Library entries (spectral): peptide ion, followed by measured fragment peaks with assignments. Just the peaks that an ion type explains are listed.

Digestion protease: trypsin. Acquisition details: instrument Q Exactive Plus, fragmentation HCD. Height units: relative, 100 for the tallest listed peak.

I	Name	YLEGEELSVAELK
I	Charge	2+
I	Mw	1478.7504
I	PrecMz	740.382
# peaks
{"mz": 102.0546, "int": 8} (imm(E))
{"mz": 129.1014, "int": 27} (y1-18)
{"mz": 130.0854, "int": 11} (y1-17)
{"mz": 136.0748, "int": 97} (imm(Y))
{"mz": 143.1167, "int": 4} (VA-28 internal)
{"mz": 147.1116, "int": 18} (y1)
{"mz": 171.1115, "int": 4} (VA internal)
{"mz": 173.1273, "int": 5} (LS-28 internal)
{"mz": 187.0700, "int": 7} (EG internal)
{"mz": 201.1221, "int": 5} (LS internal)
{"mz": 215.1373, "int": 9} (LE-28 internal)
{"mz": 243.1314, "int": 9} (LE internal)
{"mz": 249.1577, "int": 100} (a2)
{"mz": 258.1424, "int": 5} (SVA internal)
{"mz": 260.1947, "int": 14} (y2)
{"mz": 277.1524, "int": 31} (b2)
{"mz": 298.1012, "int": 5} (EGE-18 internal)
{"mz": 300.1538, "int": 4} (LEG internal)
{"mz": 316.1118, "int": 6} (EGE internal)
{"mz": 371.2274, "int": 5} (y3-18)
{"mz": 387.1865, "int": 4} (SVAE internal)
{"mz": 389.2370, "int": 5} (y3)
{"mz": 406.1952, "int": 3} (b3)
{"mz": 460.2733, "int": 19} (y4)
{"mz": 559.3430, "int": 7} (y5)
{"mz": 646.3729, "int": 22} (y6)
{"mz": 759.4576, "int": 11} (y7)
{"mz": 888.4958, "int": 13} (y8)
{"mz": 1017.5399, "int": 5} (y9)
{"mz": 1074.5587, "int": 26} (y10)
{"mz": 1185.5924, "int": 7} (y11-18)
{"mz": 1203.6017, "int": 29} (y11)
Probability correct: 0.99